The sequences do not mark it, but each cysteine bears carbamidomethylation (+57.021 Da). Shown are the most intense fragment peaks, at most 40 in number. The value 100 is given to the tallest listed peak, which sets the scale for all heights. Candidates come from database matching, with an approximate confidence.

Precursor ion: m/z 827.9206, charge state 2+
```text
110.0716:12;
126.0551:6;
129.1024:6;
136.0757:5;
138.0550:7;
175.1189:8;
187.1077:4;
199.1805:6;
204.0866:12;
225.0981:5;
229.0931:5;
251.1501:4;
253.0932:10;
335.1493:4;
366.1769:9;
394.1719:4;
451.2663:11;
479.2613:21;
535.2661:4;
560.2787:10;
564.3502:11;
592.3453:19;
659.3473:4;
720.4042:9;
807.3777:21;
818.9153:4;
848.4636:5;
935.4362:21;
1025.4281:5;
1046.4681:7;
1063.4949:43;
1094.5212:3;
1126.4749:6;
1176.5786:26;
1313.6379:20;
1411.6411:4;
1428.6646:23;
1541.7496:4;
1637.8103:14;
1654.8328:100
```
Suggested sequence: LIDHLQQGNTSLCR (prob. 0.99)
Modifications: only the fixed ones | Formula: C68H115N23O23S | Share of listed intensity explained: 82% | Cleavages seen: 10 of 13 | Neutral mass: 1653.827 Da | Order not shown by the fragments: G8-T10, S11-L12
Fragment matches: 1654.83 = precursor, 1063.49 = y9, 1176.58 = y10, 1428.66 = y12, 479.26 = b4, 807.38 = y7, 935.44 = y8, 1313.64 = y11, 592.35 = b5, 110.07 = immonium H, 451.27 = a4, 564.35 = a5, 253.09 = int(DH), 366.18 = int(IDH), 720.40 = b6, 175.12 = y1, 1046.47 = y9-NH3, 199.18 = a2, 225.10 = int(DH-CO), 848.46 = b7, 335.15 = y2, 818.92 = precursor-H2O(2+), 1411.64 = y12-NH3, 251.15 = int(HL), 535.27 = y4, 1541.75 = y13

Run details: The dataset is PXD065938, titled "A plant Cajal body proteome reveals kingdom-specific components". The sample material stems from Nicotiana benthamiana. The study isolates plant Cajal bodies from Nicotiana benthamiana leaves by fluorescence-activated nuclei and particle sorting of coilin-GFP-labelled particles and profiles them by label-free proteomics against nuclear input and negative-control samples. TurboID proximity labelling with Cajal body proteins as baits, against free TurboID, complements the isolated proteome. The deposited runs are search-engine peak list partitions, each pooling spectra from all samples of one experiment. Conditions of this sample: material: leaf; extract: streptavidin-enriched biotinylated proteins; treatment: biotin labelling; method: Q Exactive HF, top7; pooled peak list. Cleavage enzyme: trypsin. Note that fragments of known charge are reported as if singly charged.